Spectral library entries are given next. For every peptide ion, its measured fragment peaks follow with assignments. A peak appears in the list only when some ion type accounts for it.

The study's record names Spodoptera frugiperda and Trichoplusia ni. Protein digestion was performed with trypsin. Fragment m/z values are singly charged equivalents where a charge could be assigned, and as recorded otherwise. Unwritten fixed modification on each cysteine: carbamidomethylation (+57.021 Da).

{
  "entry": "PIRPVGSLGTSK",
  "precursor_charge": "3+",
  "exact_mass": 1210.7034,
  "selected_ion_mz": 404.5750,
  "peaks": {"129.102": [71, "y1-H2O"], "130.086": [38, "y1-NH3"], "147.113": [44, "y1"], "175.119": [100, "b3-H2O^2"], "183.149": [26, "a2"], "216.134": [11, "y2-H2O"], "234.145": [28, "y2"], "367.244": [12, "b3"], "374.203": [11, "y4-H2O"], "392.214": [24, "y4"], "620.388": [18, "b6"], "649.352": [9, "y7"], "679.424": [10, "a7"], "689.409": [18, "b7-H2O"], "707.419": [36, "b7"], "845.473": [8, "y9"], "877.526": [10, "b9"], "1001.575": [14, "y10"], "1096.648": [9, "y11-H2O"], "1114.658": [40, "y11"]}
}
Confidence: firm, 99%